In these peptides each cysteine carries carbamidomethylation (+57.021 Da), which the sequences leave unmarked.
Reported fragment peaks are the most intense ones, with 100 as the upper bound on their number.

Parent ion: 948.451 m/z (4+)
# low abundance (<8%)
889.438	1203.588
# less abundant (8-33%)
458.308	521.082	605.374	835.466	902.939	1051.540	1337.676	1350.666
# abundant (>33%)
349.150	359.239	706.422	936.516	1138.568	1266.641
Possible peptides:
1) GQYIAGYSEGKPVPGYLEEDNANAQSDTETFVALR picked at isotope +1 85%
Molecular formula: C166H249N43O59
Explained intensity: 90%
Backbone bonds with an ion: 12 of 34
Observed mass: 3789.775 Da (M+1 peak)
Order taken from the database: G1-Y3, I4-V13, P14-N23, A33-R35
Annotation:
b3: 349.15
y3: 359.24
y4: 458.31
y5: 605.37
y6: 706.42
y7: 835.47
y8: 936.52
y9: 1051.54
y10: 1138.57
y11: 1266.64
y12: 1337.68
b13: 1350.67

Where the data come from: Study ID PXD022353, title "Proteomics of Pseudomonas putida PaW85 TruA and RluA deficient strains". Source species: Pseudomonas putida KT2440. Experimental condition: strain: PaW85 (KT2440 isogenic); material: whole cells; genotype: wild type; medium: M9 glucose + casamino acids; time: mid-log phase. Protease used: trypsin. The peptides were measured on LTQ Orbitrap XL.